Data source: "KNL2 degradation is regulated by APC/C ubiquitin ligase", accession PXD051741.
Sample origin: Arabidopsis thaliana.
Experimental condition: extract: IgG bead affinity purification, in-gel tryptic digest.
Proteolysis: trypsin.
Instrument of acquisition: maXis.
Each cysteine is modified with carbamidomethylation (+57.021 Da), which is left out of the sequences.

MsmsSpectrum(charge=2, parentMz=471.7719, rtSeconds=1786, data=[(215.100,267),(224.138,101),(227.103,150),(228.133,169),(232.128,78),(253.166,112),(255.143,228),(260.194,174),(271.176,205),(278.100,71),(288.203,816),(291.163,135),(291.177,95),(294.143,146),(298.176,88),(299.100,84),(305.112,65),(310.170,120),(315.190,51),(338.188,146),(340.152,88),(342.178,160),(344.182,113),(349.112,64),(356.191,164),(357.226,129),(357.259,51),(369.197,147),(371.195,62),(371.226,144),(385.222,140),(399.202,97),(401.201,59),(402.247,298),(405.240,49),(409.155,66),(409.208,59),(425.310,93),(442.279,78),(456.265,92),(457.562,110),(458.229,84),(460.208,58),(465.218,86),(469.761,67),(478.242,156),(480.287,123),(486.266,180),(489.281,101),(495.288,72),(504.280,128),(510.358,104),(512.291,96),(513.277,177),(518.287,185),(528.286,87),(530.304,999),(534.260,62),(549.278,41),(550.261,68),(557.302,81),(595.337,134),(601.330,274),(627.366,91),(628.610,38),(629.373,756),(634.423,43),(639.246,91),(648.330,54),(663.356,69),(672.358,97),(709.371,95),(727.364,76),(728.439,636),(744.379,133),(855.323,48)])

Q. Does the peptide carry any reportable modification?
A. No, there is none to report.

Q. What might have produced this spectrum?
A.
  DVVVQNLR | 98%

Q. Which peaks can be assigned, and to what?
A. 215.100 -> b_2+, 271.176 -> y_2-NH3+, 288.203 -> y_2+, 315.190 -> y_5++, 342.178 -> internal-VQN, 356.191 -> internal-QNL, 385.222 -> y_3-NH3+, 402.247 -> y_3+, 512.291 -> y_4-H2O+, 513.277 -> y_4-NH3+, 530.304 -> y_4+, 629.373 -> y_5+, 728.439 -> y_6+